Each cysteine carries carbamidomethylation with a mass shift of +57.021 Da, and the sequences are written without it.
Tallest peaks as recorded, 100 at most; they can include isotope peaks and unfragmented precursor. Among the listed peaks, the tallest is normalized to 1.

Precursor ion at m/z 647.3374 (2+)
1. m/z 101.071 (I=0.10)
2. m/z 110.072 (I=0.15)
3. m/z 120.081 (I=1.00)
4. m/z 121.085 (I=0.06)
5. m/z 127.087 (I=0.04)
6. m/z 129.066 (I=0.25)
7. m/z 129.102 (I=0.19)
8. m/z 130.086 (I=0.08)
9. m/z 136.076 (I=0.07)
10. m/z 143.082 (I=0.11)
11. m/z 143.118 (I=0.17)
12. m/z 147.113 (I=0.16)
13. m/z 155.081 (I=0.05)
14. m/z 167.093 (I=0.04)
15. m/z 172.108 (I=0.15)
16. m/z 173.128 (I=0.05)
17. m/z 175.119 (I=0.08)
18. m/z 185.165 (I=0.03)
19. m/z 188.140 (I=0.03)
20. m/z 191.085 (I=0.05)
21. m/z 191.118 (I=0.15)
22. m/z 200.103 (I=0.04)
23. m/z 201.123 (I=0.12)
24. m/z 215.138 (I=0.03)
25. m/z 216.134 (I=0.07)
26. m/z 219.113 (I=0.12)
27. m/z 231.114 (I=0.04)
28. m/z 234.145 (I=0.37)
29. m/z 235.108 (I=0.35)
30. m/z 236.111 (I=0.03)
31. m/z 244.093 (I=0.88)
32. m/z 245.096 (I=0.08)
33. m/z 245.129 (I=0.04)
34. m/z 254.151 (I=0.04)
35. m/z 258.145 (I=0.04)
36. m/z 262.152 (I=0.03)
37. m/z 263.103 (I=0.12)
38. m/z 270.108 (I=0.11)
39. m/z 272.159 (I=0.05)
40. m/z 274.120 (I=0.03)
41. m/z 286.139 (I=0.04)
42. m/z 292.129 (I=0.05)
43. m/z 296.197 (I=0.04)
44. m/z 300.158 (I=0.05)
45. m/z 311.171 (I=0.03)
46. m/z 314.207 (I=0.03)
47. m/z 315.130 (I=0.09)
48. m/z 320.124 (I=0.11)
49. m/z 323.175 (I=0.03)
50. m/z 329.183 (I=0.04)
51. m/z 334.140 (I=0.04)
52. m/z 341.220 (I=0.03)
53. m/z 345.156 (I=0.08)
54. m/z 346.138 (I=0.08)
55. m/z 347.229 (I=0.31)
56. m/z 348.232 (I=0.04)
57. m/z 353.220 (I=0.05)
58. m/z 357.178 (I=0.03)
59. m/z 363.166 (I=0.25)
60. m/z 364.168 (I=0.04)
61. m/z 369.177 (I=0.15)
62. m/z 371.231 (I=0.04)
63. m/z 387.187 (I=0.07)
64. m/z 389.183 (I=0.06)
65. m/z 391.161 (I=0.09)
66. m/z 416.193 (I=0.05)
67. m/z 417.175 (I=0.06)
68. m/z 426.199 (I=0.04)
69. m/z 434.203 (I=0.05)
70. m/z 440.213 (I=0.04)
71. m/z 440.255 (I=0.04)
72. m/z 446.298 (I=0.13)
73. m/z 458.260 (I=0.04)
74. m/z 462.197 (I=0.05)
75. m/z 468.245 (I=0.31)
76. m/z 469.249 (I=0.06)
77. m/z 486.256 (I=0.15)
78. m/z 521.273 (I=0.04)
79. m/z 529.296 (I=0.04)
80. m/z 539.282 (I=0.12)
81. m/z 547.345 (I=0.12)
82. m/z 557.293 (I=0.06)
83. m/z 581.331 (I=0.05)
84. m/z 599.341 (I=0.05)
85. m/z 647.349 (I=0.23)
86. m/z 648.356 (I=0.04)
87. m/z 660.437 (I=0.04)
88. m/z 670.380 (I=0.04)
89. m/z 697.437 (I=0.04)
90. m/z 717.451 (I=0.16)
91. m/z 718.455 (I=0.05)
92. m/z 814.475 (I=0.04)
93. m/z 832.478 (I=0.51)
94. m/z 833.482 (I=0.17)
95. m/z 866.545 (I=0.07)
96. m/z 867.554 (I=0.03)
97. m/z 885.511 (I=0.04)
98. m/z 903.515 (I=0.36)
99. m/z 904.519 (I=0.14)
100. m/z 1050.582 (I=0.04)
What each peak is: 101.07 (a2), 120.08 (imm. F), 121.09 (imm. F isotope), 129.07 (b2), 129.10 (y1-H2O), 130.09 (y1-NH3), 147.11 (y1), 173.13 (internal TV-CO), 191.12 (internal FA-CO), 201.12 (internal TV), 215.14 (internal LT), 216.13 (y2-H2O), 219.11 (internal FA), 234.15 (y2), 235.11 (internal DF-CO), 236.11 (internal DF-CO isotope), 244.09 (b3), 245.10 (b3 isotope), 254.15 (internal GLT-H2O), 263.10 (internal DF), 272.16 (internal GLT), 286.14 (internal N[+0.9840]GL), 296.20 (internal LTV-H2O), 314.21 (internal LTV), 320.12 (internal GDF), 334.14 (internal DFA), 347.23 (y3), 348.23 (y3 isotope), 357.18 (internal AN[+0.9840]GL), 363.17 (a4), 364.17 (a4 isotope), 371.23 (internal GLTV), 387.19 (internal N[+0.9840]GLT), 391.16 (b4), 434.20 (a5), 446.30 (y4), 462.20 (b5), 547.35 (y5), 717.45 (y7), 718.46 (y7 isotope), 814.48 (y8-H2O), 832.48 (y8), 833.48 (y8 isotope), 885.51 (y9-H2O), 903.52 (y9), 904.52 (y9 isotope), 1050.58 (y10)
Proposed peptide: AGDFAN[+0.9840]GLTVISK
Match confidence: 0.99
Mods: deamidation on N6; Cleavages seen: 10 of 12; Protein match: Na(+)-translocating NADH-quinone reductase subunit A (nqrA, A0AA91I650); Residues the ladder does not order: A1-G2, G7-L8

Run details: Species of origin: Methylomonas sp. The study asks why a single-point mutation (L219M) in alanyl-tRNA synthetase raises lactate tolerance in the methanotroph Methylomonas sp. DH-1. Whole-cell proteomes of strains carrying wild-type AlaRS or AlaRS L219M were compared under normal growth and lactate stress. Enzyme used for proteolysis: trypsin. Setup: Q Exactive Plus, HCD.